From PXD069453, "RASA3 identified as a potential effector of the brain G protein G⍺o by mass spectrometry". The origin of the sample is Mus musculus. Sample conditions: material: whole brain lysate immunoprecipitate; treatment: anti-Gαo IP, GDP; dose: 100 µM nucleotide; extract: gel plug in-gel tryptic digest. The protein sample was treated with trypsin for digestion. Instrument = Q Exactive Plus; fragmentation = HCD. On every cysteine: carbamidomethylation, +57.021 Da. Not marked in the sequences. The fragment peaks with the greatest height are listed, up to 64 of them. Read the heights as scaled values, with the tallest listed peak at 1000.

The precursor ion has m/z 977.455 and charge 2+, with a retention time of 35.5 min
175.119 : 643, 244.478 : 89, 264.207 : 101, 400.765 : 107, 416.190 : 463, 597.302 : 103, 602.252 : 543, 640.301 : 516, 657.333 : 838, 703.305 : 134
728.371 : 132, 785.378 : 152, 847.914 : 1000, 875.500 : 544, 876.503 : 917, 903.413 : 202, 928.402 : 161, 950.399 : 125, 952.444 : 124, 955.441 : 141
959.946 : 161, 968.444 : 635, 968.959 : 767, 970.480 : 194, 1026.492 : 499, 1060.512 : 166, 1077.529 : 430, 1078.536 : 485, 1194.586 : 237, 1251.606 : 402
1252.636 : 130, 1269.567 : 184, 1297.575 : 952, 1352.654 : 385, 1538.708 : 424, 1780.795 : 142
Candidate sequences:
1. SGDRGETGPAGPSGAP(ox)GP(ox)AGAR, 35%
2. something else, 65%
Fragment annotation: 175.12: y1 | 657.33: y7 | 728.37: y8 | 785.38: y9 | 1026.49: y12 | 1194.59: y14 | 1251.61: y15 | 1352.65: y16 | 1538.71: y18 | 847.91: y19^2 | 416.19: b4 | 602.25: b6 | 703.31: b7 | 928.40: b10 | 1297.58: b15 | 640.30: y7-NH3 | 952.44: y11-NH3 | 968.44: prec-H2O^2